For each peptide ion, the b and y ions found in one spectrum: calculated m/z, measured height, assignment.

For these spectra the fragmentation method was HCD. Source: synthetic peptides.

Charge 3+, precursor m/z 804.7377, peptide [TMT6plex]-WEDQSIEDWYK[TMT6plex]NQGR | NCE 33
175.119	8 (y1)
232.140	4 (y2)
360.199	7 (y3)
416.250	10 (b1)
474.242	5 (y4)
497.785	3 (y6++)
545.292	10 (b2)
590.825	100 (y7++)
648.338	11 (y8++)
660.319	30 (b3)
712.860	3 (y9++)
769.402	4 (y10++)
788.378	10 (b4)
812.918	4 (y11++)
831.500	4 (y5)
875.410	11 (b5)
876.947	16 (y12++)
934.460	6 (y13++)
969.986	5 (b11++)
988.494	5 (b6)
994.563	4 (y6)
998.982	6 (y14++)
1027.007	2 (b12++)
1117.536	4 (b7)
1119.547	7 (b14++)
1180.642	3 (y7)
1232.563	19 (b8)

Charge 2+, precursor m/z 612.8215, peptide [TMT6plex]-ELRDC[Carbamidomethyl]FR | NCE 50
175.119	100 (y1)
322.187	8 (y2)
359.213	45 (b1)
372.216	6 (b4++)
433.719	3 (y6++)
472.297	17 (b2)
482.218	27 (y3)
597.245	9 (y4)
628.398	2 (b3)
743.425	5 (b4)

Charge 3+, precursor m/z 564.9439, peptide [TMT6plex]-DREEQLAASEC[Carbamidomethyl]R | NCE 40
175.119	47 (y1)
251.153	18 (b2++)
276.116	1 (y4++)
315.674	13 (b3++)
335.150	100 (y2)
345.197	15 (b1)
380.195	47 (b4++)
444.225	51 (b5++)
464.192	8 (y3)
500.767	40 (b6++)
536.285	63 (b7++)
551.224	35 (y4)
571.804	45 (b8++)
615.320	29 (b9++)
622.261	58 (y5)
630.341	2 (b3)
674.817	15 (y11++)
679.841	22 (b10++)
693.298	76 (y6)
759.383	17 (b4)
759.856	9 (b11++)
806.383	27 (y7)
887.442	10 (b5)
934.441	13 (y8)
1000.526	4 (b6)
1063.484	7 (y9)
1071.563	5 (b7)
1142.600	3 (b8)
1192.526	5 (y10)
1229.632	2 (b9)

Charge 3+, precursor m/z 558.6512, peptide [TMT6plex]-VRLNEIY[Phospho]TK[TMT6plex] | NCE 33
239.165	2 (y2++)
243.174	22 (b2++)
299.716	8 (b3++)
329.239	3 (b1)
356.737	58 (b4++)
360.680	3 (y3++)
376.276	35 (y1)
417.222	11 (y4++)
421.258	100 (b5++)
477.323	48 (y2)
477.800	57 (b6++)
485.340	2 (b2)
598.424	2 (b3)
599.315	23 (b7++)
649.839	5 (b8++)
673.358	3 (y8++)
720.353	53 (y3)
833.437	20 (y4)
841.509	4 (b5)
954.593	2 (b6)
962.480	2 (y5)
1076.523	3 (y6)
1189.607	2 (y7)